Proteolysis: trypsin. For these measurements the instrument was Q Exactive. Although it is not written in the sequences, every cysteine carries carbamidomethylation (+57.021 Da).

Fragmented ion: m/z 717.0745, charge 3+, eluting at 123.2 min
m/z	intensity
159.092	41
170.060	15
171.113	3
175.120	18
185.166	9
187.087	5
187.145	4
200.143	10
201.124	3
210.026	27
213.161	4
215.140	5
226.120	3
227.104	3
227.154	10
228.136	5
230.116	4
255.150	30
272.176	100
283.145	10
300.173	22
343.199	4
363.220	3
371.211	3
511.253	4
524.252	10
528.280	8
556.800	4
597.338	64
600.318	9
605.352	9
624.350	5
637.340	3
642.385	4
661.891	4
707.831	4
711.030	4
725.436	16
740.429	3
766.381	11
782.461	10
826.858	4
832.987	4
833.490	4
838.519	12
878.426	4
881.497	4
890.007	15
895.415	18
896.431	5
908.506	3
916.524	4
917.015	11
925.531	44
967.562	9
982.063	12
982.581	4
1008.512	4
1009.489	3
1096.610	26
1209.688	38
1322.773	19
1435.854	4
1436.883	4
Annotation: 175.120 y1, 272.176 y2, 597.338 y5, 725.436 y6, 363.220 y6++, 838.519 y7, 967.562 y8, 1096.610 y9, 1209.688 y10, 605.352 y10++, 1322.773 y11, 661.891 y11++, 1435.854 y12, 782.461 y13++, 832.987 y14++, 890.007 y15++, 925.531 y16++, 982.063 y17++, 300.173 b2, 371.211 b3, 255.150 y2-NH3, 881.497 y15-NH3++, 916.524 y16-H2O++, 917.015 y16-NH3++, 227.104 internal EP, 230.116 internal TQ, 343.199 internal TQL, 159.092 immonium W, 833.490 y14++ 13C
Matches:
1) WLANTQLILEELKPVEPR - high, 99%
Modified residues: none
Precursor mass error: +3.4 ppm
Cleavages seen: 15 of 17
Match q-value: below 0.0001
Measured neutral mass: 2148.202 Da
Order taken from the database: P14-E16